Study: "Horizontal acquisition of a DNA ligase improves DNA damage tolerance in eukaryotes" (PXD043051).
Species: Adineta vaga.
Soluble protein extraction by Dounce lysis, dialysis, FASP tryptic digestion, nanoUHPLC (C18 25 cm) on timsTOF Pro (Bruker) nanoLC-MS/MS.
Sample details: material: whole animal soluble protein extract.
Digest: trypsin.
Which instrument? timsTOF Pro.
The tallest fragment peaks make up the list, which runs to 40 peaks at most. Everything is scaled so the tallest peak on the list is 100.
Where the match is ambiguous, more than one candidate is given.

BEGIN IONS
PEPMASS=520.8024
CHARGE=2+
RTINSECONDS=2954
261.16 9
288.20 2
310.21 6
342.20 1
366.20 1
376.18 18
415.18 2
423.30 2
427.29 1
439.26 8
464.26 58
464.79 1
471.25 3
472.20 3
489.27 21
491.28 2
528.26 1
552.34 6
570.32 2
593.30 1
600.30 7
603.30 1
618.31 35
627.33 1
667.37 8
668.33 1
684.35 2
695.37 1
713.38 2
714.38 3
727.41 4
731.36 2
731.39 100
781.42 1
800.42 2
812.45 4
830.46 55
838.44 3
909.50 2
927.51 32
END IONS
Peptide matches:
1. IPVLEIDGGK, fairly confident
Modifications: none; Chemical formula: C47H81N11O15; Calculated monoisotopic mass: 1039.5914 Da; Matched intensity: 91%; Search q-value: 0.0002; Residues the ladder does not order: G8-K10
Assignments:
- 261.16: y3+
- 310.21: b3+
- 342.20: internal VLE
- 366.20: y7++
- 376.18: y4+
- 415.18: internal EIDG
- 423.30: b4+
- 439.26: internal PVLE
- 464.26: y9++
- 489.27: y5+
- 552.34: b5+
- 600.30: y6-H2O+
- 618.31: y6+
- 667.37: internal PVLEID
- 713.38: y7-H2O+
- 731.39: y7+
- 812.45: y8-H2O+
- 830.46: y8+
- 909.50: y9-H2O+
- 927.51: y9+